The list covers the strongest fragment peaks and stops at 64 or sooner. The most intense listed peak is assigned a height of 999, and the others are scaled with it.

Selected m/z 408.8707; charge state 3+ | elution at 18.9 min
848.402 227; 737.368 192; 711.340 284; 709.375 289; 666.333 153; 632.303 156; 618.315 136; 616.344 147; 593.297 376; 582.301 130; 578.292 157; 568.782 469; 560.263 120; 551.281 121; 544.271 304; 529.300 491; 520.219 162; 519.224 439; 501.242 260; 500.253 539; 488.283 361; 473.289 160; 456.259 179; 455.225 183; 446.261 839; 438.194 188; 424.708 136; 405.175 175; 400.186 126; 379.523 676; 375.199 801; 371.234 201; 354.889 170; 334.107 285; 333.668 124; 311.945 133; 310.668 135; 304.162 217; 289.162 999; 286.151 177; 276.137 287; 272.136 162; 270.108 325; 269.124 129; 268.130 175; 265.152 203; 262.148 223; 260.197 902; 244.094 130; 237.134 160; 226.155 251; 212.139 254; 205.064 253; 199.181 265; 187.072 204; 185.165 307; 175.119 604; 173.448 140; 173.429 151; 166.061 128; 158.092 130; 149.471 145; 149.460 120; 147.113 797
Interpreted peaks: y1 (147.11), y2 (260.20), y4 (446.26), y5 (593.30), b2 (276.14), b4 (519.22), b5 (632.30), y5-64 (529.30), b2-64 (212.14), b4-64 (455.23), int. M(+15.99)GE (334.11)
Top candidate: M(+15.99)KENIM(+15.99)GELK
Confidence: 0.99
Elemental formula: C50H89N13O18S2
Calculated mass: 1223.5890 Da
Precursor error: +1.0 ppm
Explained intensity: 28%
Bond coverage: 6 of 9
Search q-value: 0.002
From protein: Class III stress response-related ATPase, AAA+ superfamily (clpC, Q18CA9)
Species: Clostridioides difficile
Measured neutral mass: 1223.590 Da
Order not fixed by the main ion series: M1-K2, E3-N4, G7-E8

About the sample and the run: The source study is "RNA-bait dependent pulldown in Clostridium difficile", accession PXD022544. The sample comes from Clostridioides difficile 630. Recorded for this sample: strain: 630; material: cell lysate; extract: RNA-bait pull-down eluate (streptavidin beads). Peptides were generated by digestion with trypsin. Fragmentation by HCD; spectra measured on Orbitrap Fusion.